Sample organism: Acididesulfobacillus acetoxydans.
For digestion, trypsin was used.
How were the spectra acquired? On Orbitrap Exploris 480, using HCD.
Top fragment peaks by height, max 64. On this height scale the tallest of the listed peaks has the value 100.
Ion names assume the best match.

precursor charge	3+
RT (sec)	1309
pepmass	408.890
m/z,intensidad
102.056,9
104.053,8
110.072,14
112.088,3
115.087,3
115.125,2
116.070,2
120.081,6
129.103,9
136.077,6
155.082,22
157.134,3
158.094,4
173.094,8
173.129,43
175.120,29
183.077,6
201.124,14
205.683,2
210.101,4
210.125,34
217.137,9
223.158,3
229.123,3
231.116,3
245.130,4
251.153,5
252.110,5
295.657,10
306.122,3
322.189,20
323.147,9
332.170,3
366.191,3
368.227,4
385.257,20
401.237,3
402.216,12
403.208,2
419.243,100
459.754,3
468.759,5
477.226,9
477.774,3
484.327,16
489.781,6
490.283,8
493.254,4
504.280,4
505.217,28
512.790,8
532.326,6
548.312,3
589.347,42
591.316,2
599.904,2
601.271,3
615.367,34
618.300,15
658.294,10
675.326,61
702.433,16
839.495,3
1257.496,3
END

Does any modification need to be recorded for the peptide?
Nope.

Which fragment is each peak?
{"a1": 102.056, "imm H": 110.072, "imm R-NH3": 112.088, "imm F": 120.081, "y1-NH3": 158.094, "a2": 173.094, "y1": 175.120, "b2-H2O": 183.077, "y3^2+": 210.125, "PF-CO internal": 217.137, "HL-CO internal": 223.158, "PF internal": 245.130, "HL internal": 251.153, "NH internal": 252.110, "y2": 322.189, "ANH internal": 323.147, "y3-NH3": 402.216, "y3": 419.243, "y8-NH3^2+": 468.759, "y9-NH3^2+": 504.280, "b5-H2O": 505.217, "y9^2+": 512.790, "y4": 532.326, "y10^2+": 548.312, "y5": 589.347, "b6-H2O": 618.300, "b7-H2O": 675.326, "y6": 702.433, "y7": 839.495}

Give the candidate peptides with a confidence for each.
EAANHLGLPFR 99%